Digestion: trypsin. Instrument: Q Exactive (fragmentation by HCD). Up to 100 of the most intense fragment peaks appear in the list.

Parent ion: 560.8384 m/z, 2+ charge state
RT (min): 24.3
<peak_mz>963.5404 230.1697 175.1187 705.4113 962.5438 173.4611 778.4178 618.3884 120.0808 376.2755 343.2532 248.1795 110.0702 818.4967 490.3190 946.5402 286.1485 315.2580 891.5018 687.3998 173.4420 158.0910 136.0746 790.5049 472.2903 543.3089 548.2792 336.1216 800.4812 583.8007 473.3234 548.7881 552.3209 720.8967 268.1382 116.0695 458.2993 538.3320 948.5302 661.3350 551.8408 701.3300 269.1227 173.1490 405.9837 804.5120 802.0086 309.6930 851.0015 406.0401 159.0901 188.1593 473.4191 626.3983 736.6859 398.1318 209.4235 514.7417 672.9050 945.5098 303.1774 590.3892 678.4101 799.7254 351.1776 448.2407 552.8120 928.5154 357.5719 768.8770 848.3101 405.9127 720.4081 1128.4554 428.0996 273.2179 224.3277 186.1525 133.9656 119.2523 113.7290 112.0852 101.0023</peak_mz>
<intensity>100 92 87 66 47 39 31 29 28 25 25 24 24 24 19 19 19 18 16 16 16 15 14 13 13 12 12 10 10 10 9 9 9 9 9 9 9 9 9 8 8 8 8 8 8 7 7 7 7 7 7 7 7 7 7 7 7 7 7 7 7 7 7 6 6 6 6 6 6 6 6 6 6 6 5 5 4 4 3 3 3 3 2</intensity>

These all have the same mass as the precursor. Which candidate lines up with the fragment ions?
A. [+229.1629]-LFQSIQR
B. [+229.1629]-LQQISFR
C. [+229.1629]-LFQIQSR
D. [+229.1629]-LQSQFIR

A, which is [+229.1629]-LFQSIQR.

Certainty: 98%
Peak annotations:
y_1 +R: 175.1187
y_2 +Q: 303.1774
y_6: 778.4178
b_1 +[+229.1629]-L: 343.2532
b_2 +F: 490.3190
b_3 +Q: 618.3884
b_4 +S: 705.4113
b_5 +I: 818.4967
b_6 +Q: 946.5402
y_1-17: 158.0910
y_2-17: 286.1485
b_4-18: 687.3998
b_5-18: 800.4812
a_1: 315.2580
a_3: 590.3892
a_5: 790.5049
parent-17^2: 552.3209
imm. R-17: 112.0852
imm. F: 120.0808
tag ion: 230.1697